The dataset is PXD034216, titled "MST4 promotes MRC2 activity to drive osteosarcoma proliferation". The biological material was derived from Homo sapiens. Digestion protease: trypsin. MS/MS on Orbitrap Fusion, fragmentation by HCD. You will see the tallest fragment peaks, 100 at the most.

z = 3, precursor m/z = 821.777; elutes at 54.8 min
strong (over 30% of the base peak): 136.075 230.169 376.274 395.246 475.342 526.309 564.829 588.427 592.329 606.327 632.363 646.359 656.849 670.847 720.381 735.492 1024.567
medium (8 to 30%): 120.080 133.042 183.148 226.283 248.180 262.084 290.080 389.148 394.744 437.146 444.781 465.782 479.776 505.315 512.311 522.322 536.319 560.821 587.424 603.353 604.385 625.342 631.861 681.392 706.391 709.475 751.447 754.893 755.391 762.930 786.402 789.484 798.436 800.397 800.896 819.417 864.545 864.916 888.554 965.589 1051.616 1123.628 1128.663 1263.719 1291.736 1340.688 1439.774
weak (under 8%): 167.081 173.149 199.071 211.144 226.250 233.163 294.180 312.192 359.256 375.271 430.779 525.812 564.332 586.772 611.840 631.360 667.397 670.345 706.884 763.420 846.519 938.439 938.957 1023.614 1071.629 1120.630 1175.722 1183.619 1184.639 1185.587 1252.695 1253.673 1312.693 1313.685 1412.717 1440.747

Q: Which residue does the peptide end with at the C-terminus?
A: Residue: lysine (K).

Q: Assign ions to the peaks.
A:
376.274,y1 +K[+229.1629]
475.342,y2 +V
588.427,y3 +L
735.492,y4 +F
864.545,y5 +E
1024.567,y6 +C[+57.0215]
1123.628,y7 +V
1412.717,y9 +C[+57.0215]E
938.957,y13^2
587.424,b1 +[+229.1629]-K[+229.1629]
789.484,b3 +SD
395.246,b3^2
888.554,b4 +V
444.781,b4^2
1051.616,b5 +Y
526.309,b5^2
606.327,b6^2 +C[+57.0215]
1340.688,b7 +E
670.847,b7^2
720.381,b8^2 +V
800.397,b9^2 +C[+57.0215]
864.916,b10^2 +E
846.519,y5-H2O
1023.614,a5
1312.693,a7
262.084,int(C[+57.0215]E-CO)
290.080,int(C[+57.0215]E)
389.148,int(C[+57.0215]EV)
437.146,int(C[+57.0215]EF)
120.080,imm F
133.042,imm C(cam)
136.075,imm Y
230.169,whole tag
800.896,b9^2 isotope
1313.685,a7 isotope

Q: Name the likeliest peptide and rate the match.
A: [+229.1629]-K[+229.1629]SDVYC[+57.0215]EVC[+57.0215]EFLVK[+229.1629], confident

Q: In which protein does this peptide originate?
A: Prosaposin (PSAP, P07602), residues 310 to 323.